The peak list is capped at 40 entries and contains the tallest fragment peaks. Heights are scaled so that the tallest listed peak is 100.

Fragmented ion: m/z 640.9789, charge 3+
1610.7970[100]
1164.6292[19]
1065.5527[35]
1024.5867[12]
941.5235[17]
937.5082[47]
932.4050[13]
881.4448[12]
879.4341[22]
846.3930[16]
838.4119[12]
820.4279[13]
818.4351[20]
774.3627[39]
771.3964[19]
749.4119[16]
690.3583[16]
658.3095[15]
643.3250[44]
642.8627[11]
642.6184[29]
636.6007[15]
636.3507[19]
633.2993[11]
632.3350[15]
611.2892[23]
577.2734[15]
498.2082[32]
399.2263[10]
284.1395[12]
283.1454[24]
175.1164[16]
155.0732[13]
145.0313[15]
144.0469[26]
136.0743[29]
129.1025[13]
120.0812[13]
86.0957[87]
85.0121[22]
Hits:
* YFDETTVQGMLGEFKR (prob. 0.90)
Modifications: none
Formula: C86H129N21O27S
Monoisotopic mass: 1919.9087 Da
Measured neutral mass: 1919.915 Da
Peak identities:
m/z 86.10: immonium L/I
m/z 120.08: immonium F
m/z 136.07: immonium Y
m/z 283.15: a2
m/z 636.35: y5
m/z 879.43: y15(2+)
m/z 937.51: y8
m/z 1065.55: y9
m/z 1164.63: y10
m/z 1610.80: y14

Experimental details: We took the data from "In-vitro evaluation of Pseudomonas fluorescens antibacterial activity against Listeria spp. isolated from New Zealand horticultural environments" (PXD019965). Species: Pseudomonas fluorescens. Recorded for this sample: material: cells; medium: BHI broth; time: 24 h growth; extract: whole-cell lysate, tryptic digest. The digest was prepared with trypsin. Instrument | TripleTOF 6600.